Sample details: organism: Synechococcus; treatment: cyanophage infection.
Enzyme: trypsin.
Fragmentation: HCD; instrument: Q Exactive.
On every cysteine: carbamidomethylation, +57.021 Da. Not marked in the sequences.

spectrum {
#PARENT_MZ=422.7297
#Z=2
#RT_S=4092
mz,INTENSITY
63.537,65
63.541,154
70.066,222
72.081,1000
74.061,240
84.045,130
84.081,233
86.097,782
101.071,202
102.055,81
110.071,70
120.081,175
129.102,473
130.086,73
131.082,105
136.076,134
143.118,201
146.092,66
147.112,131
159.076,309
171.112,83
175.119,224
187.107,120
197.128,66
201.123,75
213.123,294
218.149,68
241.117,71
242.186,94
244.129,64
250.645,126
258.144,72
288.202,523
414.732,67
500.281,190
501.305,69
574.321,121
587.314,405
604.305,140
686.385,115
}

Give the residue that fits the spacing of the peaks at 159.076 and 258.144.
Spacing 99.068 -> valine (V), residue mass 99.068.

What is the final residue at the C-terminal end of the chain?
R (arginine).

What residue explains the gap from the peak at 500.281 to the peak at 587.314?
The gap amounts to 87.033; the matching residue is serine (S) at residue mass 87.032.

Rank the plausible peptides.
#1 TGVSPDIR, probability 98%

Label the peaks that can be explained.
72.081: Imm-V, 86.097: Imm-L/I, 288.202: y2+, 587.314: y5+, 159.076: b2+, 74.061: a1+, 175.119: y1+, 70.066: Imm-P, 500.281: y4+, 250.645: y4++, 187.107: int. VS, 686.385: y6+, 131.082: a2+, 258.144: b3+, 244.129: int. GVS